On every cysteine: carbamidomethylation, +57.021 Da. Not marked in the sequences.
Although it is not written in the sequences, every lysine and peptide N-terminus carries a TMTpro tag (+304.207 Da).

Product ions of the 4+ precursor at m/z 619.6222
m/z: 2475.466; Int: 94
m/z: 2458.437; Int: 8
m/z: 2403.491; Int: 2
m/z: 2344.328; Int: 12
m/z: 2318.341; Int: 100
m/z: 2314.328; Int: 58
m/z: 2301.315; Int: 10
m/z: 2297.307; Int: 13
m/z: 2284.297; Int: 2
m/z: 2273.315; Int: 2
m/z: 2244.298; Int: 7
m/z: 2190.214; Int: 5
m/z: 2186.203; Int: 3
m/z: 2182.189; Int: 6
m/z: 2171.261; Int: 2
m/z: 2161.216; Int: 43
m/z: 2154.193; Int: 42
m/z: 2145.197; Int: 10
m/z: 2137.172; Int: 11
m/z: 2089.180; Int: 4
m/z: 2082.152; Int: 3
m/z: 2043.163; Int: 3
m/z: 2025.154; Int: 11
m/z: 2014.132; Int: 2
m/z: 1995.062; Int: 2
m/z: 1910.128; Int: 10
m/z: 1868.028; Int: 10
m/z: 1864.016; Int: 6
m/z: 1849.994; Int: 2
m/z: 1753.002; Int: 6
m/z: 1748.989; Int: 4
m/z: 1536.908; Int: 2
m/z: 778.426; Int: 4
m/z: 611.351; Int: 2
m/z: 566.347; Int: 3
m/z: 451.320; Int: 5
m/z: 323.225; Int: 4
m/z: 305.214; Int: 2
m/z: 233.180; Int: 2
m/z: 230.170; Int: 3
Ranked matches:
#1 RKEENKPDDK, probability 0.90
Calculated mass: 2474.4599 Da
Precursor error: -0.1 ppm
Cleavages seen: 3 of 9
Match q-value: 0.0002
Observed mass: 2474.460 Da
Order taken from the database: R1-K6, P7-D8
Annotation: [(451.32, "y1 +K"), (566.35, "y2 +D"), (778.43, "y4 +PD"), (1910.13, "b8"), (2025.15, "b9 +D"), (2475.47, "precursor"), (305.21, "cleaved tag")]

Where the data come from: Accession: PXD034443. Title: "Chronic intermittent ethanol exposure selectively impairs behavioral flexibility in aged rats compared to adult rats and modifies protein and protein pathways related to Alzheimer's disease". Source species: Rattus norvegicus. Experimental condition: material: hippocampus; time: aged (70 weeks old at start); tmt mix: ethanol gavage and water gavage rats; fraction: 6. The proteins were cleaved with trypsin. The mass spectrometer used for acquisition was Q Exactive HF.